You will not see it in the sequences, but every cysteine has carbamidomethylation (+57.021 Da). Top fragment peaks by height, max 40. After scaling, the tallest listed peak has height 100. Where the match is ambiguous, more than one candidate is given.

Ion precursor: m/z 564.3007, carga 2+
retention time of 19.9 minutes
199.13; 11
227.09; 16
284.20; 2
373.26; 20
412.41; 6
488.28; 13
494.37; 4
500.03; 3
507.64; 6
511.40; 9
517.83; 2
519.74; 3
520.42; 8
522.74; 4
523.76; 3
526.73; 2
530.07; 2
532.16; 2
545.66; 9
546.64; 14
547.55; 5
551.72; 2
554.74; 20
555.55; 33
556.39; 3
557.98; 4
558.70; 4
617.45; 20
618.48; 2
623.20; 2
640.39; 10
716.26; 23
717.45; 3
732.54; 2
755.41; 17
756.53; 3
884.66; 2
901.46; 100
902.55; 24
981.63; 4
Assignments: y3+ +PEK at 373.26; y4+ +D at 488.28; y5+ +E at 617.45; y6+ +V at 716.26; y8+ +GQ at 901.46; b2+ +II at 227.09; b3+ +G at 284.20; b4+ +Q at 412.41; b5+ +V at 511.40; b6+ +E at 640.39; b7+ +D at 755.41; b9+ +PE at 981.63; b5-NH3+ at 494.37; a2+ at 199.13; prec-H2O++ at 555.55; y5+ M+1 at 618.48; y6+ M+1 at 717.45; b7+ M+1 at 756.53; y8+ M+1 at 902.55
Best hit: IIGQVEDPEK
Certainty: very strong, 99%
Could also be: none found
Mods: none
Formula: C49H82N12O18
Precursor error: -0.1 ppm
Intensity explained: 76%
Cleavages seen: 7 of 9
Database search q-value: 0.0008
Cleavage: one end was not made by the enzyme
Stretches of unproven order: P8-E9

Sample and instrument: Conditions of this sample: organism: Glycine max. Proteins were proteolysed with trypsin. Instrument for these spectra: LTQ Orbitrap. Fragment masses are of low resolution, good to about 0.5 m/z.